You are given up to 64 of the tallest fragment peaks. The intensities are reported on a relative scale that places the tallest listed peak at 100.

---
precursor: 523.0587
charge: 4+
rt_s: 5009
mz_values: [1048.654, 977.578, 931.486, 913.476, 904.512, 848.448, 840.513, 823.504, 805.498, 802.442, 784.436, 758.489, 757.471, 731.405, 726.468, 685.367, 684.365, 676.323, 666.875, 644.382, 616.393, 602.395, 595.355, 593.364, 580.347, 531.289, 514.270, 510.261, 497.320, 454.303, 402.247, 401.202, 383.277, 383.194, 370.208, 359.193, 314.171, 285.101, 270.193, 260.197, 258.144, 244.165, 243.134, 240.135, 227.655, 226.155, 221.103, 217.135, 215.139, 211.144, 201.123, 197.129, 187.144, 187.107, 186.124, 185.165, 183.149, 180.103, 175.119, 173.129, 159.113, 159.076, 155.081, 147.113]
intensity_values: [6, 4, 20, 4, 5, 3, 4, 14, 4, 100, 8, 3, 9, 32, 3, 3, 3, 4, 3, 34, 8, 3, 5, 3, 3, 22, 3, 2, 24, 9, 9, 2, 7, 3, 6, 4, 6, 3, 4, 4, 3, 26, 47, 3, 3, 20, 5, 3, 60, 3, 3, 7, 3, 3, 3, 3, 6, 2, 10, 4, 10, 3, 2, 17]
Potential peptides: {"RILNFLM(ox)HPKPSGKPLPK": "99%"}
Modifications: oxidation on M7; Backbone bonds with an ion: 11 of 17; Taxon: Homo sapiens
Fragment annotation:
147.113 y(1)
226.155 y(2)-H2O
227.655 y(4)²⁺
244.165 y(2)
270.193 b(2)
370.208 internal-KPSG
383.277 b(3)
454.303 y(4)
497.320 b(4)
580.347 internal-PSGKPL
593.364 y(11)²⁺
595.355 internal-PKPSGK
616.393 a(5)
644.382 b(5)
666.875 y(12)²⁺
757.471 b(6)
805.498 y(8)-H2O
823.504 y(8)
840.513 b(7)-CH4SO
904.512 b(7)
1048.654 y(10)

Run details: The sample originates from Homo sapiens. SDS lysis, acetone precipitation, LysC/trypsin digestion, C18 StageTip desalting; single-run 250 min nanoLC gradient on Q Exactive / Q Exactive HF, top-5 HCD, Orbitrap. Recorded for this sample: material: cell line; strain: JHOS4. Protein digestion was performed with trypsin. Fragmentation was carried out by HCD.